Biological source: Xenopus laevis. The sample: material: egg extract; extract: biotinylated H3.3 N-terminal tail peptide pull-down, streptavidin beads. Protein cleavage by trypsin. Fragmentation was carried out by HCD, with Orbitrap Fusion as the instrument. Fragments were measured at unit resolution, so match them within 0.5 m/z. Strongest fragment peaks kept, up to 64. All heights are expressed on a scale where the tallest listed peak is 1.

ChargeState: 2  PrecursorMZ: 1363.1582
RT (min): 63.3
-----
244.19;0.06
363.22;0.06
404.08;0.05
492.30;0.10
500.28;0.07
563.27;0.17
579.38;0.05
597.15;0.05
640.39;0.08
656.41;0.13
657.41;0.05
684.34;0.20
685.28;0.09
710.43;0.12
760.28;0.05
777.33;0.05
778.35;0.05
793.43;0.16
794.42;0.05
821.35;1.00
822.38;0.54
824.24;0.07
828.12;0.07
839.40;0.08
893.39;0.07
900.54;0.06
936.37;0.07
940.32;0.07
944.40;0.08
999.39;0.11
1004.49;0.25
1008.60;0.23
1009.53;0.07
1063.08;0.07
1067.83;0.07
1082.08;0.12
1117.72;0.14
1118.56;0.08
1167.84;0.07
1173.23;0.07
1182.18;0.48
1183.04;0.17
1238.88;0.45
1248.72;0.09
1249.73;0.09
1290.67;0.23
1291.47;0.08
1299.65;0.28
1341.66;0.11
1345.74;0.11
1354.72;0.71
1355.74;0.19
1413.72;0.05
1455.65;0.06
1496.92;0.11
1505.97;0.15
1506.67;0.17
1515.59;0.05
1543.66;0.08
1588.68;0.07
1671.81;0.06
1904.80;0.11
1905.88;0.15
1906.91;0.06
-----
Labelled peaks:
363.22	y3
492.30	y4
563.27	y5
710.43	y6
839.40	y7
940.32	y8
1904.80	y17
244.19	b2
500.28	b5
684.34	b7
821.35	b8
1455.65	b14
1671.81	b16
893.39	b17++
1008.60	b19++
1082.08	b20++
1117.72	b21++
1182.18	b22++
1238.88	b23++
900.54	b9-H2O
656.41	a7
793.43	a8
685.28	b7 isotope
822.38	b8 isotope
1905.88	y17 isotope
Match: RSGAQAIHPGYGFLSENTEFAELCK 0.99
Molecular formula: C120H181N33O38S; Theoretical neutral mass: 2724.2966 Da; Mass error: +1.9 ppm; Measured neutral mass: 2724.302 Da; Order taken from the database: R1-S2, G3-Q5, A6-I7, P9-L14, S15-E16, C24-K25